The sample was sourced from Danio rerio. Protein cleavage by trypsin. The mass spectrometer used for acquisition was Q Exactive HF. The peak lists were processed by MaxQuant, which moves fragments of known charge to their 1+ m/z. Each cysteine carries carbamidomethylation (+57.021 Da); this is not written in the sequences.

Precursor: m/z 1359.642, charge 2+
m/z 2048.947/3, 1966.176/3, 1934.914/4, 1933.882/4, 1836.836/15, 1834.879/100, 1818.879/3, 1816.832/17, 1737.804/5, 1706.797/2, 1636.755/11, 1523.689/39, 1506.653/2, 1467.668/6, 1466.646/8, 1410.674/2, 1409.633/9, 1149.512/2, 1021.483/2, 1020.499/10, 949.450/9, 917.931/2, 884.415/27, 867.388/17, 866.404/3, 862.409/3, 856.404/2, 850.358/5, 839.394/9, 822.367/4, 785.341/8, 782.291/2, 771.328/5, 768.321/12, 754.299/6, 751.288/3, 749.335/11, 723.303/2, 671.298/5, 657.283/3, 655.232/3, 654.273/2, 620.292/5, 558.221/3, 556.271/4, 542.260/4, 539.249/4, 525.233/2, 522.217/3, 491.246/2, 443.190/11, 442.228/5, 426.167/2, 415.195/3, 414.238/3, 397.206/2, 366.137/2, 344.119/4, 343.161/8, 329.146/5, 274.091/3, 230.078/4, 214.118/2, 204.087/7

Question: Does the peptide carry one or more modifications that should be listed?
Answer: Negative.

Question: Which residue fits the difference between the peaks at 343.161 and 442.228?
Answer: The spacing comes out at 99.067. That corresponds to valine (V), residue mass 99.068.

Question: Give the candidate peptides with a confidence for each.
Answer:
1. INDVNDNVPTLGGPYEASIEENTEK	99%

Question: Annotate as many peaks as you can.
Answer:
ion	m/z
y4	491.246
y5	620.292
y6	749.335
y7	862.409
y8	949.450
y9	1020.499
y10	1149.512
y12	1409.633
y13	1466.646
y14	1523.689
y15	1636.755
y16	1737.804
y17	1834.879
y17++	917.931
b3	343.161
b4	442.228
b5	556.271
b6	671.298
b7	785.341
b8	884.415
y14-NH3	1506.653
y17-H2O	1816.832
b5-NH3	539.249
b6-NH3	654.273
b7-NH3	768.321
b8-H2O	866.404
b8-NH3	867.388
internal VN	214.118
internal ND	230.078
internal NDV	329.146
internal NDN	344.119
internal NDVN	443.190

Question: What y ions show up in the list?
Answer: y4, y5, y6, y7, y8, y9, y10, y12, y13, y14, y15, y16 and y17.

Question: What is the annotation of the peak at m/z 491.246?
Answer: The peak at m/z 491.246 belongs to y4, i.e. the last 4 residues (NTEK), charge 1+.

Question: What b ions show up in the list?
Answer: b3, b4, b5, b6, b7 and b8.